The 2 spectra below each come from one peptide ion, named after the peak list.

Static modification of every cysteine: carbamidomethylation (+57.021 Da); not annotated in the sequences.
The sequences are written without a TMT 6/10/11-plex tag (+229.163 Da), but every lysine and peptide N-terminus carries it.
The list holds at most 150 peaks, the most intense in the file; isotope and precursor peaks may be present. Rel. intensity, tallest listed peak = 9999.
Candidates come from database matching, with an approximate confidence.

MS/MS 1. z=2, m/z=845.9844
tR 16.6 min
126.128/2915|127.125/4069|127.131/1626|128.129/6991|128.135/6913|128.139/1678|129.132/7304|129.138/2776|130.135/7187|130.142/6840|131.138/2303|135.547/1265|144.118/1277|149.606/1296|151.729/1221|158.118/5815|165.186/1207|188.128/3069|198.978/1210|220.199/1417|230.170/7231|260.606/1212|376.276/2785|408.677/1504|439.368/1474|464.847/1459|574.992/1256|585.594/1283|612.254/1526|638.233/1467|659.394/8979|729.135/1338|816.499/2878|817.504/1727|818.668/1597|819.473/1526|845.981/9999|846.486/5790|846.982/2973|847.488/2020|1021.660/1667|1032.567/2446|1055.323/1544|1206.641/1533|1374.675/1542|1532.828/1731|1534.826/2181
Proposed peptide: NKDSEPGEK, good, 90%
Share of listed intensity explained: 69%
Organism: Mus musculus
Measured neutral mass: 1689.954 Da
Assignments: 126.13 [reporter ion] | 127.13 [reporter ion] | 127.13 [reporter ion] | 128.13 [reporter ion] | 128.14 [reporter ion] | 128.14 [reporter ion] | 129.13 [reporter ion] | 129.14 [reporter ion] | 130.14 [reporter ion] | 130.14 [reporter ion] | 131.14 [reporter ion] | 230.17 [intact tag] | 376.28 [y1+] | 659.39 [y4+] | 816.50 [b3+] | 817.50 [b3+ isotope] | 845.98 [p++] | 846.49 [p++ isotope] | 846.98 [p++ 2nd isotope] | 847.49 [p++ 3rd isotope] | 1032.57 [b5+]

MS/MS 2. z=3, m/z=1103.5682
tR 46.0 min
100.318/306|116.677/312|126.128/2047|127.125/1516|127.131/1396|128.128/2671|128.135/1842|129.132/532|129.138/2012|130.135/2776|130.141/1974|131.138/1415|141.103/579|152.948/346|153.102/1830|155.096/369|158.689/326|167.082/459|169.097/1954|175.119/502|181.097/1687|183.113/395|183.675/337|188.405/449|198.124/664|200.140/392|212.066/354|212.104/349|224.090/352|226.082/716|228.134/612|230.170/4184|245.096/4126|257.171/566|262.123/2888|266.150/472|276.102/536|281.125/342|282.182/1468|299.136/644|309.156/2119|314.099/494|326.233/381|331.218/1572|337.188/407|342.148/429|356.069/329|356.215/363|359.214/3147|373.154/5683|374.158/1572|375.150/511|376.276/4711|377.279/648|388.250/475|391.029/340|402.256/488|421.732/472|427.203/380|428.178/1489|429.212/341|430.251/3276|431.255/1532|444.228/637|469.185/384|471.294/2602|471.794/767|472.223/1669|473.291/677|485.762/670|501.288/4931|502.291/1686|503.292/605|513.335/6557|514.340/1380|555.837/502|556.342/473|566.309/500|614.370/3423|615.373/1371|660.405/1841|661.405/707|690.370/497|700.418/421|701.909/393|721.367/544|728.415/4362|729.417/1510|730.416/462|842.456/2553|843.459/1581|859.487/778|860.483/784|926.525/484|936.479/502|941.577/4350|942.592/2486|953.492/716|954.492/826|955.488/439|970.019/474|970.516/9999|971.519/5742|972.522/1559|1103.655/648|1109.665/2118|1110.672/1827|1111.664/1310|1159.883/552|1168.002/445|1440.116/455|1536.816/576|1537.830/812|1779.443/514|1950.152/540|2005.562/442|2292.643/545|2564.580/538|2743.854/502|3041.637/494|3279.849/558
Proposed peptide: EAALNNQPM(ox)QVMAEPSNEPAPALFHK, good, 90%; alternatively EAALNNQPMQVM(ox)AEPSNEPAPALFHK, speculative, 5%
These differ only in where the modification sits.
Share of listed intensity explained: 77%
Organism: Mus musculus
Measured neutral mass: 3307.683 Da
Assignments, taking the likeliest candidate: 126.13 [reporter ion] | 127.13 [reporter ion] | 127.13 [reporter ion] | 128.13 [reporter ion] | 128.14 [reporter ion] | 129.13 [reporter ion] | 129.14 [reporter ion] | 130.14 [reporter ion] | 130.14 [reporter ion] | 131.14 [reporter ion] | 141.10 [PA-CO internal] | 169.10 [PA internal] | 200.14 [LN-CO internal] | 228.13 [LN internal] | 230.17 [intact tag] | 245.10 [PM(ox) internal] | 257.17 [y2++] | 266.15 [PAP internal] | 276.10 [M(ox)Q internal] | 281.13 [PSN-H2O internal] | 282.18 [PAL internal] | 299.14 [PSN internal] | 331.22 [a1+] | 337.19 [PAPA internal] | 359.21 [b1+] | 373.15 [QPM(ox) internal] | 374.16 [QPM(ox) internal isotope] | 376.28 [y1+] | 377.28 [y1+ isotope] | 402.26 [a2+] | 428.18 [EPSN internal] | 430.25 [b2+] | 431.26 [b2+ isotope] | 471.29 [y6++] | 471.79 [y6++ isotope] | 472.22 [PM(ox)QV internal] | 473.29 [a3+] | 501.29 [b3+] | 502.29 [b3+ isotope] | 503.29 [b3+ 2nd isotope] | 513.34 [y2+] | 514.34 [y2+ isotope] | 566.31 [PALFH internal] | 614.37 [b4+] | 615.37 [b4+ isotope] | 660.41 [y3+] | 661.41 [y3+ isotope] | 700.42 [a5+] | 728.42 [b5+] | 729.42 [b5+ isotope] | 730.42 [b5+ 2nd isotope] | 842.46 [b6+] | 843.46 [b6+ isotope] | 941.58 [y6+] | 953.49 [b7-NH3+] | 954.49 [b7-NH3+ isotope] | 955.49 [b7-NH3+ 2nd isotope] | 970.52 [b7+] | 971.52 [b7+ isotope] | 972.52 [b7+ 2nd isotope] | 1109.67 [y8+] | 1110.67 [y8+ isotope]

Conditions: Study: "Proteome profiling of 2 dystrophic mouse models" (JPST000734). The origin of the sample is Mus musculus. Conditions of this sample: strain: C57BL/6 background; material: tibialis anterior muscle; health: mixed: healthy and Duchenne muscular dystrophy models; time: 80 weeks of age; multiplexed genotypes: wild type, mdx, mdx52 (3 mice each); fraction: IEF fraction 69. The protease used was trypsin. Spectra were recorded on Q Exactive using HCD fragmentation.